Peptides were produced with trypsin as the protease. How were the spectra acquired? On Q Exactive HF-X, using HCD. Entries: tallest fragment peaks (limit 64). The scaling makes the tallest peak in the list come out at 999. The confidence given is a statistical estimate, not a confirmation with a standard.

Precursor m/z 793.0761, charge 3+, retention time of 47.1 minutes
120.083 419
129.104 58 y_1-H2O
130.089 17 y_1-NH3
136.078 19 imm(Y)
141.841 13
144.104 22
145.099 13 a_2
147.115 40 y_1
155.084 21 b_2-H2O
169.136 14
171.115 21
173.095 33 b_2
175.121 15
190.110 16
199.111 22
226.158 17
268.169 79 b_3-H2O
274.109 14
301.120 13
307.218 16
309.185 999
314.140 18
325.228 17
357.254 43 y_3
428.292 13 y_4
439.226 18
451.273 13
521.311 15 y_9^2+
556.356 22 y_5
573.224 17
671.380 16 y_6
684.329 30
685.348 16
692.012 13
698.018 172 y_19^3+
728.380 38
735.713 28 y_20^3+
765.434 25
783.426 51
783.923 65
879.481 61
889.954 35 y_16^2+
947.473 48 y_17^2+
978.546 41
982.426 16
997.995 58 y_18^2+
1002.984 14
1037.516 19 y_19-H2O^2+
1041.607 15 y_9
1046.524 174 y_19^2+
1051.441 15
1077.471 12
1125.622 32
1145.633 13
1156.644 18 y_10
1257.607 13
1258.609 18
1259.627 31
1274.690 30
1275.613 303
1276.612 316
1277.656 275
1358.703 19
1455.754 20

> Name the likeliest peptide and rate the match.
ATLPTDGSDYSIDEKLDQAPIK
Posterior probability: 99%